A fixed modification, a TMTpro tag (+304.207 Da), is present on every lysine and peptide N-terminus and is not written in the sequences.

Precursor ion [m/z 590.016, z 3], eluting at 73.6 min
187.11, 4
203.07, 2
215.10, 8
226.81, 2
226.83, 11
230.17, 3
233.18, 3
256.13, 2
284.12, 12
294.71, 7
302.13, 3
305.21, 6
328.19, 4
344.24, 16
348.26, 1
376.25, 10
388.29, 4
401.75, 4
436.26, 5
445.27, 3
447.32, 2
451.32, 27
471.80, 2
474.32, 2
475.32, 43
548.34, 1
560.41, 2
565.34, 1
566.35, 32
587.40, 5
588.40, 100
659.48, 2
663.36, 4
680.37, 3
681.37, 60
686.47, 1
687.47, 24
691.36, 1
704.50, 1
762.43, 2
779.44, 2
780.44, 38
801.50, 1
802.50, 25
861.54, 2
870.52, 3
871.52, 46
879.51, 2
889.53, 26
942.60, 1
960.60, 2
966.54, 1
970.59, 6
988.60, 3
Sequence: AVLVDSVVDDK
Reliability: 99%
Modifications: only the fixed ones
Formula: C66[13C]14H136N14[15N]4O25
Backbone bonds with an ion: 10 of 10
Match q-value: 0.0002
Matched peaks: 588.40 b_3; 681.37 y_3; 871.52 b_6-H2O; 475.32 b_2; 780.44 y_4; 566.35 y_2; 451.32 y_1; 889.53 b_6; 802.50 b_5; 687.47 b_4; 284.12 int. VDS-H2O; 376.25 b_1; 215.10 int. VD; 305.21 whole tag; 970.59 b_7-H2O; 328.19 int. LVD; 187.11 int. SV; 663.36 y_3-H2O; 988.60 b_7; 302.13 int. VDS; 560.41 a_3; 447.32 a_2; 659.48 a_4; 762.43 y_4-H2O; 203.07 int. DS; 960.60 a_7; 861.54 a_6; 879.51 y_5; 548.34 y_2-H2O; 348.26 a_1; 966.54 y_6

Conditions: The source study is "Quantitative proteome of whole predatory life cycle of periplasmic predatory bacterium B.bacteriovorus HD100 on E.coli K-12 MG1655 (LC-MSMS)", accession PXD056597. Organism(s): Bdellovibrio bacteriovorus HD100. Recorded for this sample: strain: HD100 and K-12 MG1655; material: cell pellet; genotype: wild type; medium: Ca/HEPES buffer. The digestion used trypsin. Instrument: Orbitrap Fusion Lumos.